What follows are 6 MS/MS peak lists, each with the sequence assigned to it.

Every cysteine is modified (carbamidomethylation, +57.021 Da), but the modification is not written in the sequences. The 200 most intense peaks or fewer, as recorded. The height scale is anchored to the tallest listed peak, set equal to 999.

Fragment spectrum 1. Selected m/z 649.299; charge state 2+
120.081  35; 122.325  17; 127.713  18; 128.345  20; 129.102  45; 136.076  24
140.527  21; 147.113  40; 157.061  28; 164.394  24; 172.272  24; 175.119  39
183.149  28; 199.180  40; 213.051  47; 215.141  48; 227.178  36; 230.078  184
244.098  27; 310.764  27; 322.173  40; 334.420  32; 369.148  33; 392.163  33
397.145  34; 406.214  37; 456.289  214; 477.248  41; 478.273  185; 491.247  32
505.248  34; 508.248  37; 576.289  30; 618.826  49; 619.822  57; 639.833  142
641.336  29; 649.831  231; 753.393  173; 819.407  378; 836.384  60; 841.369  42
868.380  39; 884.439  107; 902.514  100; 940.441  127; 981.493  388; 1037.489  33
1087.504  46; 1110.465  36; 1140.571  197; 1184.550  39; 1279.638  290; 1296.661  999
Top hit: NDSPMYLAMQK
P(correct): 99%
Fragment matches: 129.102 = y1-H2O, 136.076 = immonium Y, 147.113 = y1, 213.051 = b2-NH3, 230.078 = b2, 392.163 = int(PMY), 406.214 = y3, 477.248 = y4, 491.247 = y8++, 505.248 = int(PMYL), 576.289 = int(PMYLA), 753.393 = y6, 884.439 = y7, 981.493 = y8

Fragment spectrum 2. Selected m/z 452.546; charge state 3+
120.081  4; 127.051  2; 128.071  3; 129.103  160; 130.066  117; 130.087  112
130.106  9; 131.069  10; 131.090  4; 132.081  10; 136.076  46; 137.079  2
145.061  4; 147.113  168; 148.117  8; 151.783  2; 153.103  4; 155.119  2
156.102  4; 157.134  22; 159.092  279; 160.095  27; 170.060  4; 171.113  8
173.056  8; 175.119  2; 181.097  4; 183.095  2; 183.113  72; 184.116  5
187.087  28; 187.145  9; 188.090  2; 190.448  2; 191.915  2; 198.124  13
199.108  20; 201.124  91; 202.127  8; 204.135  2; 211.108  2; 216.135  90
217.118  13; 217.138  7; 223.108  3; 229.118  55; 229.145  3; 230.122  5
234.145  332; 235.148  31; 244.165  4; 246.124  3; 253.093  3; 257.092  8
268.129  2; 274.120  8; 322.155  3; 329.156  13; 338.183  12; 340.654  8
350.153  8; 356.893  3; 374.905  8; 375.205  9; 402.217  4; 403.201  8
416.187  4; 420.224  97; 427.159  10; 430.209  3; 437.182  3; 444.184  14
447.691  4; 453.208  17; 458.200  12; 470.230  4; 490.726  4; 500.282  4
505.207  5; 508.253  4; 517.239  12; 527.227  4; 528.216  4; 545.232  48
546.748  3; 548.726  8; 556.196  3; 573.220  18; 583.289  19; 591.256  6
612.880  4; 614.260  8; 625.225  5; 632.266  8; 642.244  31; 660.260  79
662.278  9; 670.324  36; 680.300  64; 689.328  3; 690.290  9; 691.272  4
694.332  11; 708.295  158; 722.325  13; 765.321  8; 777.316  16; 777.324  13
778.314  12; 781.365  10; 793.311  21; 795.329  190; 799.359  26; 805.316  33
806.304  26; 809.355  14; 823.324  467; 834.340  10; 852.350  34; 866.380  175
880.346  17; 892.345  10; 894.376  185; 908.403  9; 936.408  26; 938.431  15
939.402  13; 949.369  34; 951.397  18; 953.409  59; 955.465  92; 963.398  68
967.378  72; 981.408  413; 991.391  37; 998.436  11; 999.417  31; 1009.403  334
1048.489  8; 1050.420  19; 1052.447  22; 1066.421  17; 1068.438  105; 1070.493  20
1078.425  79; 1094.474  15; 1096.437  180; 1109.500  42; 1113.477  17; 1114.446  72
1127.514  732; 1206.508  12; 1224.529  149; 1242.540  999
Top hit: LDGDRESYWSK
P(correct): 99%
Fragment matches: 129.103 = y1-H2O, 130.087 = y1-NH3, 130.106 = y1-H2O isotope, 131.090 = y1-NH3 isotope, 136.076 = immonium Y, 137.079 = immonium Y isotope, 145.061 = int(DG-CO), 147.113 = y1, 148.117 = y1 isotope, 159.092 = immonium W, 160.095 = immonium W isotope, 173.056 = int(DG), 201.124 = a2, 202.127 = a2 isotope, 211.108 = b2-H2O, 216.135 = y2-H2O, 217.118 = y2-NH3, 217.138 = y2-H2O isotope, 229.118 = b2, 230.122 = b2 isotope, 234.145 = y2, 235.148 = y2 isotope, 246.124 = int(WS-CO), 268.129 = b3-H2O, 274.120 = int(WS), 322.155 = int(YW-CO), 329.156 = int(GDR), 350.153 = int(YW), 402.217 = y3-H2O, 403.201 = y3-NH3, 420.224 = y3, 437.182 = int(SYW), 444.184 = int(DGDR), 458.200 = int(GDRE), 583.289 = y4, 670.324 = y5, 799.359 = y6, 936.408 = b8, 938.431 = y7-NH3, 955.465 = y7, 1070.493 = y8, 1109.500 = y9-H2O, 1127.514 = y9, 1224.529 = y10-H2O, 1242.540 = y10

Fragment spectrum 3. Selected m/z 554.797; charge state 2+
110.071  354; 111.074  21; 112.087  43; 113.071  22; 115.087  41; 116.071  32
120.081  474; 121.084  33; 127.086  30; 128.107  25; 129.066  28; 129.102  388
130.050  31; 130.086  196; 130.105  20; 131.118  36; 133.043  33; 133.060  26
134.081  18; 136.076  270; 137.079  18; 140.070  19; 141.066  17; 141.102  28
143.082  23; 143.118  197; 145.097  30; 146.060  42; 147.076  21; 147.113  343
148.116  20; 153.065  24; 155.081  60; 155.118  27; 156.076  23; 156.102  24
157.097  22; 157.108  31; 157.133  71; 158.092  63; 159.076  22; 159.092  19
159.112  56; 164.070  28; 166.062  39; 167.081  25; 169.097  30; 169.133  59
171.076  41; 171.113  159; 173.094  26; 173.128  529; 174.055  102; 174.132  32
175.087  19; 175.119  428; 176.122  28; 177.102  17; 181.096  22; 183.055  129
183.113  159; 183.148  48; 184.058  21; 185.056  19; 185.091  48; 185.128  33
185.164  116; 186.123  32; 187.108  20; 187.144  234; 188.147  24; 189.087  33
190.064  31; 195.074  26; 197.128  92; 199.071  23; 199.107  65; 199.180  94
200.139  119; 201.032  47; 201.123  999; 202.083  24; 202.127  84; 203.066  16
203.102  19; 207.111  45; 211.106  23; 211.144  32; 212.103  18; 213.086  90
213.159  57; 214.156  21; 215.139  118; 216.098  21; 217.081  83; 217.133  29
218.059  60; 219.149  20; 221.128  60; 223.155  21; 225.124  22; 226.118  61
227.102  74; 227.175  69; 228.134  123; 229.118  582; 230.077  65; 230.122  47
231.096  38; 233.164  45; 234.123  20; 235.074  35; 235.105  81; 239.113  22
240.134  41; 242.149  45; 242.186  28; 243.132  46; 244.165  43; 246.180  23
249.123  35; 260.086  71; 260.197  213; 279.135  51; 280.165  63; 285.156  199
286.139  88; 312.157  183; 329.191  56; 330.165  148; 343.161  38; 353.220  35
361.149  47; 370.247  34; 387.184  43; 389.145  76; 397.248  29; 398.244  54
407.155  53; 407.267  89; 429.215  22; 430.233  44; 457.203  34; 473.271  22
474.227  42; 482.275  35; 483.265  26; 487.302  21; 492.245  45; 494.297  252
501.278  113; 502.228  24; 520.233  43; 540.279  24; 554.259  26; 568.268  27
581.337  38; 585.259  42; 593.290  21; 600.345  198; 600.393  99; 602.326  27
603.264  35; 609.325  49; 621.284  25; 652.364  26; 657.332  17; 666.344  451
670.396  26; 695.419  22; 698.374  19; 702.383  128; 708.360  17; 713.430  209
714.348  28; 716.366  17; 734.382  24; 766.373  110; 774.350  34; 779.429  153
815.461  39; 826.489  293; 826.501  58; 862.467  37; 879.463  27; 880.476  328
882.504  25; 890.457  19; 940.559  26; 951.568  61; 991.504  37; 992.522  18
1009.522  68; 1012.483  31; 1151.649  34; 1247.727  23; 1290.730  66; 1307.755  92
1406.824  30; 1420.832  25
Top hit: VETLGDSFLK
P(correct): 99%
Fragment matches: 120.081 = immonium F, 121.084 = immonium F isotope, 129.102 = y1-H2O, 130.086 = y1-NH3, 130.105 = y1-H2O isotope, 147.113 = y1, 148.116 = y1 isotope, 201.123 = a2, 202.127 = a2 isotope, 211.106 = b2-H2O, 229.118 = b2, 230.122 = b2 isotope, 242.186 = y2-H2O, 260.086 = int(GDS), 260.197 = y2, 286.139 = int(LGD), 312.157 = b3-H2O, 330.165 = b3, 387.184 = int(TLGD), 407.155 = int(GDSF), 407.267 = y3, 494.297 = y4, 609.325 = y5, 666.344 = y6, 779.429 = y7, 862.467 = y8-H2O, 880.476 = y8, 991.504 = y9-H2O, 1009.522 = y9

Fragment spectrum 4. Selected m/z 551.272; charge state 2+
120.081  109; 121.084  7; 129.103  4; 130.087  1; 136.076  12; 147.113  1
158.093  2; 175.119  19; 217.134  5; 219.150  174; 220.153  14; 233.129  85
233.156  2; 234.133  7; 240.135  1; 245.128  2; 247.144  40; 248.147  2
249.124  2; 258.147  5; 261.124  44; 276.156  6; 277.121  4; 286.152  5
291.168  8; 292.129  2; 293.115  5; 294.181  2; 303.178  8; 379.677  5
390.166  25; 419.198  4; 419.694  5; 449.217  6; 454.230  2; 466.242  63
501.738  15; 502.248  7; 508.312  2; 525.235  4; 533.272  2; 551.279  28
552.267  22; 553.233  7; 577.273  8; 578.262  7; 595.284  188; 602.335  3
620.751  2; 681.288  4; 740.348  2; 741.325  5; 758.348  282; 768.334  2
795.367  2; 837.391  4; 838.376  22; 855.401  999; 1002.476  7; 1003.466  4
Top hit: VFPYEYQR
P(correct): 99%
Fragment matches: 120.081 = immonium F, 121.084 = immonium F isotope, 136.076 = immonium Y, 158.093 = y1-NH3, 175.119 = y1, 217.134 = int(FP-CO), 219.150 = a2, 220.153 = a2 isotope, 233.129 = int(PY-CO), 234.133 = int(PY-CO) isotope, 245.128 = int(FP), 247.144 = b2, 248.147 = b2 isotope, 261.124 = int(PY), 286.152 = y2-NH3, 292.129 = int(YQ), 293.115 = int(YE), 303.178 = y2, 379.677 = y5++, 390.166 = int(PYE), 419.198 = y6-H2O++, 419.694 = y6-NH3++, 449.217 = y3-NH3, 466.242 = y3, 501.738 = y7++, 553.233 = int(PYEY), 577.273 = y4-H2O, 578.262 = y4-NH3, 595.284 = y4, 681.288 = int(PYEYQ), 741.325 = y5-NH3, 758.348 = y5, 837.391 = y6-H2O, 838.376 = y6-NH3, 855.401 = y6, 1002.476 = y7

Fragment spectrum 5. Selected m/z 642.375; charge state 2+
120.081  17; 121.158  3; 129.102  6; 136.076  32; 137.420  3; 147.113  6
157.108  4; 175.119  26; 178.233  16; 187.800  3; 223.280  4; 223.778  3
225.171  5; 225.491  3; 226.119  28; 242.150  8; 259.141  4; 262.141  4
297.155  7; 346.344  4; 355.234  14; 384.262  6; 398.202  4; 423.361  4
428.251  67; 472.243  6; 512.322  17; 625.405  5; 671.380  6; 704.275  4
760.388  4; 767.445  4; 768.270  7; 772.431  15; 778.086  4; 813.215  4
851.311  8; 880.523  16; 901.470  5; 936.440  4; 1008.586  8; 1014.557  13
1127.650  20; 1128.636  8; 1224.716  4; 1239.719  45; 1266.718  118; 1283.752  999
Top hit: RILETPGLQTR
P(correct): 90%
Fragment matches: 157.108 = y1-H2O, 175.119 = y1, 259.141 = y2-NH3, 512.322 = b4, 671.380 = y6, 767.445 = b7, 772.431 = y7, 880.523 = b8, 901.470 = y8, 1008.586 = b9, 1014.557 = y9, 1127.650 = y10, 1283.752 = p

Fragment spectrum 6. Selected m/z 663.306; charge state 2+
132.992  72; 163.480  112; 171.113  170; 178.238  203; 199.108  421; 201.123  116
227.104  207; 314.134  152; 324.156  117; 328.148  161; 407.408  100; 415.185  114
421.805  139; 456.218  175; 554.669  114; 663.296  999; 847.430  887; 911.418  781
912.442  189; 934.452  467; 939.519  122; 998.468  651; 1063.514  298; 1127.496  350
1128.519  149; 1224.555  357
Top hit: TPESPEM(+15.99)SYIR
P(correct): 90%
Fragment matches: 171.113 = a2, 199.108 = b2, 227.104 = int(PE), 314.134 = int(PES), 328.148 = b3, 415.185 = b4, 456.218 = y7++, 847.430 = y7-CH4SO, 911.418 = y7, 998.468 = y8, 1127.496 = y9, 1224.555 = y10

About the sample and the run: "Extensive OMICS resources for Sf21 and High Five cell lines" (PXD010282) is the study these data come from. Species listed for the study: Spodoptera frugiperda and Trichoplusia ni. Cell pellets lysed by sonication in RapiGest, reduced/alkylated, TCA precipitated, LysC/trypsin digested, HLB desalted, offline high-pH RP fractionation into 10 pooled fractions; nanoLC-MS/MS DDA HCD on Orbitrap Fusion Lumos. Proteins were proteolysed with trypsin. Multiply charged fragments may be listed at their singly charged m/z, since the data were charge-deconvoluted.